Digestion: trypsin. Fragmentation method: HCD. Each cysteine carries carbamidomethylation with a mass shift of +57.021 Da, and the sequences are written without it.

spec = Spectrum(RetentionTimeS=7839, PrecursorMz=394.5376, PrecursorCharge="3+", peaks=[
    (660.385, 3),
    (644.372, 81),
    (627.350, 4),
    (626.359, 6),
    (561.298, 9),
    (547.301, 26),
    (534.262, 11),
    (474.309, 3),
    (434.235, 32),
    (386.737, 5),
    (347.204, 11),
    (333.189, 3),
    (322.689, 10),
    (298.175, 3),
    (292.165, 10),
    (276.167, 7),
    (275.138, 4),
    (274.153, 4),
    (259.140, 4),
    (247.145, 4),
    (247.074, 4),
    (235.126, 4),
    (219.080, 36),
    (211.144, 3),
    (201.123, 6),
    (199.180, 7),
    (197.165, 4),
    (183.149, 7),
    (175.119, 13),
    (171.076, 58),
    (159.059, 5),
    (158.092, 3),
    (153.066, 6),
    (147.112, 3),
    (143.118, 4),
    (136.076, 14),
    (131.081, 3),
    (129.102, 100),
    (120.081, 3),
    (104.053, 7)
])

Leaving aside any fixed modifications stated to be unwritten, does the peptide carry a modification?
No, none to report.

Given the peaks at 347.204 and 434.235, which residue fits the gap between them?
The two peaks differ by 87.031; this matches serine (S), residue mass 87.032.

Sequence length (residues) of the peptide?
10 residues long.

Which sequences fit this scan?
DMYKPLSATR - firm

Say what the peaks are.
  644.372 y6
  219.080 a2
  434.235 y4
  136.076 imm Y
  175.119 y1
  347.204 y3
  292.165 internal YK
  322.689 y6++
  183.149 internal PL-CO
  104.053 imm M
  276.167 y2
  626.359 y6-H2O
  201.123 internal LS
  386.737 y7++
  247.074 b2
  627.350 y6-NH3
  259.140 y2-NH3
  211.144 internal PL
  158.092 y1-NH3
  298.175 internal PLS

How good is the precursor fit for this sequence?
From the calculated m/z, 394.5376, an error of -0.1 ppm follows.

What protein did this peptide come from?
Leucine-rich repeat-containing protein 37A2 (LRRC37A2, A6NM11), residues 1652 to 1661.

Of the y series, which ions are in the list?
y1, y2, y3, y4, y6 and y7.